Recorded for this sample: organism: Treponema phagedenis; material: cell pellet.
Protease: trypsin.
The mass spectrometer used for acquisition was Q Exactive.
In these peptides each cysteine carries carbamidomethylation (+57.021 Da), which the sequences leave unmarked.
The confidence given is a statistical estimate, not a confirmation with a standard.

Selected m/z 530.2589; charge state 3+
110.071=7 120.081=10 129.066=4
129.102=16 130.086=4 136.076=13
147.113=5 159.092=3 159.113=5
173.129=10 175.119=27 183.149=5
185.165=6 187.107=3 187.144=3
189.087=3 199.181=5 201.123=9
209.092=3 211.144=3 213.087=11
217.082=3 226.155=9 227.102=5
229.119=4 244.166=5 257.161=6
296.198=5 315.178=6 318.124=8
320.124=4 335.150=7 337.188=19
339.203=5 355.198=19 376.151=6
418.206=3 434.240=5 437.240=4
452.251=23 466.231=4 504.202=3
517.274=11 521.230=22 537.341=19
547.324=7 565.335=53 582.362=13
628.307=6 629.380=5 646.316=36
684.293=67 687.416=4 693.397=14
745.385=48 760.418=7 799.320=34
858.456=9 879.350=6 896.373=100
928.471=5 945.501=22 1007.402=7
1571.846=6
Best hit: KPEPIQPDYWCR
Confidence: very high
Alternative assignments: none
Formula: C72H105N19O20S | Theoretical neutral mass: 1587.7504 Da | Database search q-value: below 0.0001 | Observed mass: 1587.755 Da | Residues whose order the peaks leave open: K1-P2
Fragment matches:
* 175.119 = y1 +R
* 335.150 = y2 +C
* 521.230 = y3 +W
* 684.293 = y4 +Y
* 799.320 = y5 +D
* 896.373 = y6 +P
* 226.155 = b2 +KP
* 355.198 = b3 +E
* 452.251 = b4 +P
* 565.335 = b5 +I
* 693.397 = b6 +Q
* 318.124 = y2-NH3
* 504.202 = y3-NH3
* 879.350 = y6-NH3
* 1007.402 = y7-NH3
* 337.188 = b3-H2O
* 434.240 = b4-H2O
* 547.324 = b5-H2O
* 537.341 = a5
* 183.149 = internal PI-CO
* 209.092 = internal PE-H2O
* 211.144 = internal PI
* 213.087 = internal PD
* 227.102 = internal PE
* 339.203 = internal PIQ
* 376.151 = internal PDY
* 437.240 = internal PEPI
* 136.076 = imm(Y)
* 159.092 = imm(W)